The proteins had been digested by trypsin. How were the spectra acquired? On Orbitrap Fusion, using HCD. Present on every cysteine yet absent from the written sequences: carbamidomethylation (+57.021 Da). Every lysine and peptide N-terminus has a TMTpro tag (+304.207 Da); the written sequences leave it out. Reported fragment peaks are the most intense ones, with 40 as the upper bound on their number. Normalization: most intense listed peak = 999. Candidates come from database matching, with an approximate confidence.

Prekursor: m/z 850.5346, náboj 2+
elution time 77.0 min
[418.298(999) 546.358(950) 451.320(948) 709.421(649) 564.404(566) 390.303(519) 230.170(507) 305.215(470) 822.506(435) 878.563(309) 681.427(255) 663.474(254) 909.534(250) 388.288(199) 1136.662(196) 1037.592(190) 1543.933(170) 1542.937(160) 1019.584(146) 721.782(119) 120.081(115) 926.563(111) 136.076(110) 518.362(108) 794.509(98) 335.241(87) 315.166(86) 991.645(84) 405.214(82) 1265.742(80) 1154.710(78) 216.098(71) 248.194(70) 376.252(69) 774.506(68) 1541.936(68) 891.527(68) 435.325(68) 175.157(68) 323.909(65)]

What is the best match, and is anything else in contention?
LQYLSQVLK, firm, 99%

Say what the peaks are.
136.076 → imm Y
216.098 → int SQ
305.215 → whole tag
315.166 → int SQV
390.303 → a1
405.214 → int QYL
418.298 → b1
451.320 → y1
518.362 → a2
546.358 → b2
564.404 → y2
663.474 → y3
681.427 → a3
709.421 → b3
774.506 → y4-NH3
794.509 → a4
822.506 → b4
878.563 → y5
891.527 → b5-H2O
909.534 → b5
991.645 → y6
1019.584 → b6-H2O
1037.592 → b6
1136.662 → b7
1154.710 → y7
1265.742 → y8-NH3

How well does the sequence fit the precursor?
m/z calculated: 850.5337. Resulting error: +1.0 ppm.

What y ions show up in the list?
y1, y2, y3, y5, y6 and y7.

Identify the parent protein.
Cytochrome P450, family 46, subfamily a, polypeptide 1 (Cyp46a1, A0ABK0LFA2), residues 350 to 358 (not unique: other genes encoding it, 1).

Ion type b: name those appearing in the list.
b1, b2, b3, b4, b5, b6 and b7.